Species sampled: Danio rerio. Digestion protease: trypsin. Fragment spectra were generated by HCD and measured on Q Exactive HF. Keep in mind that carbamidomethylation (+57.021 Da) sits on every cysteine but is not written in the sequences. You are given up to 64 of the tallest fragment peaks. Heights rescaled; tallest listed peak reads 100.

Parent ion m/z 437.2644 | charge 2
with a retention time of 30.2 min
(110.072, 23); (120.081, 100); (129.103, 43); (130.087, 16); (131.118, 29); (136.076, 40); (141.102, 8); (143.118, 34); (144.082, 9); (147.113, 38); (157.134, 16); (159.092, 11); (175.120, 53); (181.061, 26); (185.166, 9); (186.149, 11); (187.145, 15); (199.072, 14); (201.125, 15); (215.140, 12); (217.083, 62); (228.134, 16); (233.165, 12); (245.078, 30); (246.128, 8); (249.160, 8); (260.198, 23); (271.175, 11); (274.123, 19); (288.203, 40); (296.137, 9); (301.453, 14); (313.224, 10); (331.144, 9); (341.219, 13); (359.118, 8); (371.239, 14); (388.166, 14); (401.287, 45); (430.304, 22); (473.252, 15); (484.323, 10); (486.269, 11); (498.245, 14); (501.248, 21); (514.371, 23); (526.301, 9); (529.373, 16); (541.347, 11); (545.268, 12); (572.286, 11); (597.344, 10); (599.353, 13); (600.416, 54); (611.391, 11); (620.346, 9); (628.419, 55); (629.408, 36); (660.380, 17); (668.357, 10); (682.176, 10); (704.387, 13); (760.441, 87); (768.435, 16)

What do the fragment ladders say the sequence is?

The precursor at m/z 437.2644 with charge 2+ has a neutral mass of 872.514 Da.

Here is the y series, read from the C-terminus and starting from water plus a proton (19.018):
y1 147.113: +128.095 = K
y2 260.198: +113.085 = L/I
y4 430.304: +170.106 = possibly A + V, or G + L/I
y5 529.373: +99.069 = V
y6 600.416: +71.043 = A
y7 760.441: +160.025 = C(+57.02)
Final y -> MH+: 113.08 = L/I

b ions: N-terminus first, starting mass one proton (1.007):
b2 274.123: +273.116 = possibly C(+57.02) + L/I, or S + W
b ion 501.248: +227.125 = possibly A + R, or L/I + N, or Q + V
From the last b ion up to MH+ less water: 354.26 = a gap of unknown composition

The complement of y 430.304 lies 57.02 from b 501.248: G
The complement of y 260.198 lies 113.08 from b 501.248: L/I

The spectrum matches ICAVGIIK, whose calculated mass is 872.515 Da. The masses do not tell L from I, so that choice is not read from the ladders.

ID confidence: confident
Fragment matches: y1 (147.113), y2 (260.198), y4 (430.304), y5 (529.373), y6 (600.416), y7 (760.441), b2 (274.123), b5 (501.248), y1-18 (129.103), y1-17 (130.087), a2 (246.128), a5 (473.252), internal-AVG (228.134), internal-CAV (331.144), internal-AVGI (341.219), internal-CAVG (388.166)